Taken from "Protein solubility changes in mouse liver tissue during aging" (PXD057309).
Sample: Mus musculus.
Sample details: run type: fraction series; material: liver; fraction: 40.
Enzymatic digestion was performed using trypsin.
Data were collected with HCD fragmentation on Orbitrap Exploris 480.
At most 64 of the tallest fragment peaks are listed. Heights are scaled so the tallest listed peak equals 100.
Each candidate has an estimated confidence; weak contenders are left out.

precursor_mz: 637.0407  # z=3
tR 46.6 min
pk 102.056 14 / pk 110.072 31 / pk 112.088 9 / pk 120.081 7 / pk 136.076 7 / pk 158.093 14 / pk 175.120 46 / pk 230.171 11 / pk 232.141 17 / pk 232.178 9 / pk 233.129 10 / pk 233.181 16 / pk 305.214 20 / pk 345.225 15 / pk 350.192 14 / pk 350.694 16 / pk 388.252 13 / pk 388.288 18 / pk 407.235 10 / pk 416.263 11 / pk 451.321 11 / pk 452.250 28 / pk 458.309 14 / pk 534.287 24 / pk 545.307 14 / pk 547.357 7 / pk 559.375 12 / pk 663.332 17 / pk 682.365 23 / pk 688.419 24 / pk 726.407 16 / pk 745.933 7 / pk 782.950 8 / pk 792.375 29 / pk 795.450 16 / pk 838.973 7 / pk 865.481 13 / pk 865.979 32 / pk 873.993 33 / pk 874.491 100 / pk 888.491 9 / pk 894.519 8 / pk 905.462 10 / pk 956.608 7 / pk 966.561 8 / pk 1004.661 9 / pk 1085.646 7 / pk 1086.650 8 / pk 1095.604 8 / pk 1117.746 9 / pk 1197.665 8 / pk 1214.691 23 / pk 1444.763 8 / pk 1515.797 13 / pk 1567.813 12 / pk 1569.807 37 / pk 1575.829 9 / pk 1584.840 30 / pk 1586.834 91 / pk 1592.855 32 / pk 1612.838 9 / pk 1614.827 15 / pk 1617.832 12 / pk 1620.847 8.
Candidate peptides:
* (+304.21)-NDEELNK(+304.21)LLGR | 99%
Precursor error: +4.0 ppm | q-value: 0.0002 | Observed mass: 1908.100 Da
Ions assigned: y_1 = 175.120; y_2 = 232.141; y_3 = 345.225; y_4 = 458.309; y_6 = 1004.661; y_7 = 1117.746; y_7^2 = 559.375; y_9^2 = 688.419; y_10^2 = 745.933; b_2 = 534.287; b_3 = 663.332; b_4 = 792.375; b_5 = 905.462; b_7^2 = 726.407; b_8^2 = 782.950; y_1-NH3 = 158.093; imm E = 102.056; imm R-NH3 = 112.088; cleaved tag = 305.214